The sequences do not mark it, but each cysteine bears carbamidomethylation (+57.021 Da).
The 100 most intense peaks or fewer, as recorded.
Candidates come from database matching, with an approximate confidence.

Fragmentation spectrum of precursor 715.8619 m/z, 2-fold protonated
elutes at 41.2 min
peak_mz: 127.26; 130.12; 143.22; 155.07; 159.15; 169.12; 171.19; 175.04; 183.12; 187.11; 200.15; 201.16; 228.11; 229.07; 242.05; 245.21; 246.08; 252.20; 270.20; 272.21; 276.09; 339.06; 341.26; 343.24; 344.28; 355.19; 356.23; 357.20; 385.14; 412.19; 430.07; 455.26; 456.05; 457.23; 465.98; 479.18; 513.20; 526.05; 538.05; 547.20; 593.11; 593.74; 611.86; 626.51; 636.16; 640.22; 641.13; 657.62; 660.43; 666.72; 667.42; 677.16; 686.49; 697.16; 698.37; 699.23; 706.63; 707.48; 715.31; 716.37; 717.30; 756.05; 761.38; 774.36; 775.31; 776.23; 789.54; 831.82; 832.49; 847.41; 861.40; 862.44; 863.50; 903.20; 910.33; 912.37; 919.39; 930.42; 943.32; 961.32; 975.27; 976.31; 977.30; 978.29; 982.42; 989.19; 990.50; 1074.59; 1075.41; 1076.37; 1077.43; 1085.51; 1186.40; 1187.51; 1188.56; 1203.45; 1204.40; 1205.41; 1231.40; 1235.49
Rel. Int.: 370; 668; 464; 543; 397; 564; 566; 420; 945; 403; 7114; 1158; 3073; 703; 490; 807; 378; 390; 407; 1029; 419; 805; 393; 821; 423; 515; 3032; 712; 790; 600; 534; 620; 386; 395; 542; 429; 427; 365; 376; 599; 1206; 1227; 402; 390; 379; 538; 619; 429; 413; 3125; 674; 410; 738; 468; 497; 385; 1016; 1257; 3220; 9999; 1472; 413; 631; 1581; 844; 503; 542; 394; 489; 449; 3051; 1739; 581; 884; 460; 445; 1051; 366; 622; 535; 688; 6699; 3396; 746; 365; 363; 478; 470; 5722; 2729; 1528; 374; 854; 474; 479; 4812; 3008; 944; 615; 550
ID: NIQVDSPYEISR[Label:13C(6)15N(4)] - 99%
PTMs: a heavy SILAC label on R12
Calculated monoisotopic mass: 1429.7077 Da
Explained intensity: 46%
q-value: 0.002
Order not shown by the fragments: N1-I2, Y8-E9, S11-R12
Ion assignments:
200.15 → a2
228.11 → b2
272.21 → y2
339.06 → b3-NH3
356.23 → b3
357.20 → b3+i
385.14 → y3
455.26 → b4
640.22 → b6-NH3
677.16 → y5
706.63 → parent-H2O^2
774.36 → y6
775.31 → y6+i
861.40 → y7
862.44 → y7+i
976.31 → y8
977.30 → y8+i
1075.41 → y9
1076.37 → y9+i
1203.45 → y10
1204.40 → y10+i

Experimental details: Species: Sus scrofa domesticus. Porcine articular cartilage explants were injured (cut) or left uninjured and cultured to study how damaged cartilage surfaces integrate. Newly synthesized proteins were labelled by pulsed SILAC (heavy arginine and lysine for 7 days after a light pre-culture) and the integration tissue was analysed by proteomics. The peptides come from proteins digested with trypsin. The spectra come from Orbitrap Fusion Lumos, and fragmentation was by HCD. Fragments were measured at unit resolution, so match them within 0.5 m/z.